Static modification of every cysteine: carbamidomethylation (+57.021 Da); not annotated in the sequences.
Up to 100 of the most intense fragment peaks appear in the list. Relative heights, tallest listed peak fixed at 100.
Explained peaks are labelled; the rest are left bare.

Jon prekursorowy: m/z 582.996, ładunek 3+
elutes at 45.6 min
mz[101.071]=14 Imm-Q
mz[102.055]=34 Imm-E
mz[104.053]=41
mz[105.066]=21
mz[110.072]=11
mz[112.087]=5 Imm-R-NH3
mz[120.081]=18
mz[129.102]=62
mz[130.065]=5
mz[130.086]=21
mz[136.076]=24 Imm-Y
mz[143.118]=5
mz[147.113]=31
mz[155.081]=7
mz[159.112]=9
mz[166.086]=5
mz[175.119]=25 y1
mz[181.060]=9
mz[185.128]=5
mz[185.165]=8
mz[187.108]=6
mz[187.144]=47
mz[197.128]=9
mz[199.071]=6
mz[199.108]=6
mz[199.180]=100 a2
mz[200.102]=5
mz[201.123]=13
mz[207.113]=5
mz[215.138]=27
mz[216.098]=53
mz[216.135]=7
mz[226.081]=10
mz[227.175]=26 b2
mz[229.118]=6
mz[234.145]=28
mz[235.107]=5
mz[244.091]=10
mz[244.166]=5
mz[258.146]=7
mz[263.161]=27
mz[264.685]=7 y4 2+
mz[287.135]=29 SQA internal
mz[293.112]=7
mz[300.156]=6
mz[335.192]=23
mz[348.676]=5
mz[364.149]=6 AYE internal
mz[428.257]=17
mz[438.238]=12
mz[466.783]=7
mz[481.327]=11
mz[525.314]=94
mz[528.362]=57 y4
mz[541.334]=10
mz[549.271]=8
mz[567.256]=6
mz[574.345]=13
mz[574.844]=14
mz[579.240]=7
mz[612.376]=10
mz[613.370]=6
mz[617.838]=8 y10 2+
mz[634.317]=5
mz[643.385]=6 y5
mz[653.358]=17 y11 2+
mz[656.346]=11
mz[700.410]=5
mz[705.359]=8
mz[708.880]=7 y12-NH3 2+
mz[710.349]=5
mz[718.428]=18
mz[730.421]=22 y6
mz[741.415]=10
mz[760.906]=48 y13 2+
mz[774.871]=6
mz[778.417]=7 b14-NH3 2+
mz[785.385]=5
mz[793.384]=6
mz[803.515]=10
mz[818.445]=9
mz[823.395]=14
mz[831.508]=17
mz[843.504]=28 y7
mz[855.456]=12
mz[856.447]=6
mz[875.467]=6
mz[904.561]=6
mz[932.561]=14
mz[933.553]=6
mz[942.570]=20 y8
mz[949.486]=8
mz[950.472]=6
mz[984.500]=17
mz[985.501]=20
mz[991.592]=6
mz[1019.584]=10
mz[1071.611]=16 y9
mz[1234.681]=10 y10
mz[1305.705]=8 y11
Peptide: LISQAYEVLSDPKKR
ID confidence: 99%
Modifications: none
Chemical formula: C78H131N21O24
Calculated mass: 1745.9676 Da
From protein: DnaJ homolog subfamily A member 4 (DNAJA4, Q8WW22)
Residues: 47-61

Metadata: The sample analysed here came from Homo sapiens. The sample: material: ejaculated spermatozoa. The proteins underwent trypsin digestion. Fragmented by HCD.